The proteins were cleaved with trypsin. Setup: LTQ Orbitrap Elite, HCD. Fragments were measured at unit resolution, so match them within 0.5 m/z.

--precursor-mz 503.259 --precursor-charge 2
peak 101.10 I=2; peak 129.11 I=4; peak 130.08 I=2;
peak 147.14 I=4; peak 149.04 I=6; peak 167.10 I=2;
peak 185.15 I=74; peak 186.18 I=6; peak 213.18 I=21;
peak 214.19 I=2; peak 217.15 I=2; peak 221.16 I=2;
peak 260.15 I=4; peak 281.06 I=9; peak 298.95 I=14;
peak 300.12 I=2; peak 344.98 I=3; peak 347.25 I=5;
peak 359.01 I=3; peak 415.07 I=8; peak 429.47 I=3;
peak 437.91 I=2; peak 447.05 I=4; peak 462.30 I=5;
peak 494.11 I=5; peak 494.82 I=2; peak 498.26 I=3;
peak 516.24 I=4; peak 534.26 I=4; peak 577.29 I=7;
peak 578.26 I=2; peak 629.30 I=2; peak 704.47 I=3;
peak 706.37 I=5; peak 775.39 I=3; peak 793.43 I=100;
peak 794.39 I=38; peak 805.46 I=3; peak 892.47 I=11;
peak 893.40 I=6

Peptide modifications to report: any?
No, there is none to report.

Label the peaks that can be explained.
mz,ion
147.14,y1 +K
260.15,y2 +I
347.25,y3 +S
462.30,y4 +D
577.29,y5 +D
706.37,y6 +E
793.43,y7 +S
892.47,y8 +V
213.18,b2 +LV
129.11,y1-18
775.39,y7-18
185.15,a2
578.26,y5+i
794.39,y7+i
893.40,y8+i

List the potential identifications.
{"LVSEDDSIK": 0.99}